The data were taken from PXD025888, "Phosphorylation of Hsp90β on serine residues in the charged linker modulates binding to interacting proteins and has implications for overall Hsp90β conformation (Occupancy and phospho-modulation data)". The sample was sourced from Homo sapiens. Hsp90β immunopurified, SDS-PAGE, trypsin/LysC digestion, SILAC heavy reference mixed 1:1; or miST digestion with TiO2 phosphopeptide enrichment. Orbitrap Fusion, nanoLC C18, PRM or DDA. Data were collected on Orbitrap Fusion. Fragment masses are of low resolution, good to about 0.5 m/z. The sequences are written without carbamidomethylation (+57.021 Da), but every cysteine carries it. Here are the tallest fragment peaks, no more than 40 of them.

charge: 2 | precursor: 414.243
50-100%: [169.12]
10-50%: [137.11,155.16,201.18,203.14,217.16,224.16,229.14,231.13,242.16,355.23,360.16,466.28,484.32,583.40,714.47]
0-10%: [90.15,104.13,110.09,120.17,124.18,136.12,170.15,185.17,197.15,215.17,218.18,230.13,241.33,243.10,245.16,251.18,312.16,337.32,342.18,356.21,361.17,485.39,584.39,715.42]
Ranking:
1. LMVELSK(+8.01) (secure)
Chemical formula: C30[13C]6H66N6[15N]2O11S; Explained intensity: 50%; Backbone bonds with an ion: 6 of 6; Species: Homo sapiens; Neutral mass: 826.471 Da
Explained peaks: 155.16 (y1) | 242.16 (y2) | 355.23 (y3) | 484.32 (y4) | 583.40 (y5) | 714.47 (y6) | 245.16 (b2) | 137.11 (y1-H2O) | 224.16 (y2-H2O) | 337.32 (y3-H2O) | 466.28 (y4-H2O) | 217.16 (a2) | 104.13 (imm M) | 356.21 (y3+i) | 485.39 (y4+i) | 584.39 (y5+i) | 715.42 (y6+i)